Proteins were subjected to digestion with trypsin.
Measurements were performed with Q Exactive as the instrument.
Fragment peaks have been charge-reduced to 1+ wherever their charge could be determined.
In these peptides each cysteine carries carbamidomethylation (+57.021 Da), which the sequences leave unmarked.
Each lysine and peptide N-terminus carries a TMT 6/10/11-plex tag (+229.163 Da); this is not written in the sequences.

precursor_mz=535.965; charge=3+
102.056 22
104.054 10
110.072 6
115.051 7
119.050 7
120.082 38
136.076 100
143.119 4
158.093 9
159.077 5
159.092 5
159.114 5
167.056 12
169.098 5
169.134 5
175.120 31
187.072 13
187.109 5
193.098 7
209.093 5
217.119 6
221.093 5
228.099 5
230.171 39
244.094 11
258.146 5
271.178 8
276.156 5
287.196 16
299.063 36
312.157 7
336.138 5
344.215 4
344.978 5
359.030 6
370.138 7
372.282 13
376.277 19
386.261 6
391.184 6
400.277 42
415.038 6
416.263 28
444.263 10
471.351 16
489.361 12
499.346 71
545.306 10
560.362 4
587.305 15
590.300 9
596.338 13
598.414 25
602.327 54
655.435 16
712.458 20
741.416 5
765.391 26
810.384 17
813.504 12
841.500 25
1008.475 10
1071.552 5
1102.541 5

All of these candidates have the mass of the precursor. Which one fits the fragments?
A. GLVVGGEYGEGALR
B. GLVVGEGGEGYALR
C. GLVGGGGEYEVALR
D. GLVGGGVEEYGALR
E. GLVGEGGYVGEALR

Choice A (GLVVGGEYGEGALR). Counting the matched b and y ions gives 13 for A, 9 for B, 4 for C, 5 for D and 5 for E.

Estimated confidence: high
Identified fragments:
- immonium E, 102.056
- int. GG, 115.051
- immonium Y, 136.076
- y1-NH3, 158.093
- int. GE-CO, 159.077
- y1, 175.120
- int. GE, 187.072
- int. YG-CO, 193.098
- int. YG, 221.093
- intact tag, 230.171
- int. GGE, 244.094
- y2-NH3, 271.178
- b1, 287.196
- a2, 372.282
- b2, 400.277
- y4, 416.263
- a3, 471.351
- b3, 499.346
- y5, 545.306
- b4, 598.414
- y6, 602.327
- b5, 655.435
- b6, 712.458
- y7, 765.391
- a7, 813.504
- b7, 841.500
- y10, 1008.475